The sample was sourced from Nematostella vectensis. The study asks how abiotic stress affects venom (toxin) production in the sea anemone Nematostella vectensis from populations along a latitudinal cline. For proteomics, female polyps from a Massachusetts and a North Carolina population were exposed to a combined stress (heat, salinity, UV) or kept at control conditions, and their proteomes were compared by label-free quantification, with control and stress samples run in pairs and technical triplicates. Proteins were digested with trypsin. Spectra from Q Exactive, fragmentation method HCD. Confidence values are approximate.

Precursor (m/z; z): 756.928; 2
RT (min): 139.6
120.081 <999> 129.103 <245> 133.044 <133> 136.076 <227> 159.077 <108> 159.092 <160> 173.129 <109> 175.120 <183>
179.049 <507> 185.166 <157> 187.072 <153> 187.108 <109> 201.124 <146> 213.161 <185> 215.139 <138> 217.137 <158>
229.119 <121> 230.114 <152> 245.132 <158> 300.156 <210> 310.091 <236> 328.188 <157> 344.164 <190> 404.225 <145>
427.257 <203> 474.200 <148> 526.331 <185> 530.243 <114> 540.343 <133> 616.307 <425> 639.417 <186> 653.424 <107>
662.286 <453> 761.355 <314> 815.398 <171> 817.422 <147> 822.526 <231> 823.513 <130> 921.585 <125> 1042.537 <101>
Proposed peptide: LVDVVLIVPETQGM
How sure: 99%
PTMs: none
Theoretical neutral mass: 1511.8269 Da
Share of listed intensity explained: 22%
Bond coverage: 7 of 13
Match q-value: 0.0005
Neutral mass: 1511.841 Da
Peptide ends: one end was not made by the enzyme
Stretches of unproven order: L1-V2, P9-M14
Labelled peaks: 185.166 a2; 213.161 b2; 328.188 b3; 427.257 b4; 526.331 b5; 639.417 b6; 662.286 y6; 761.355 y7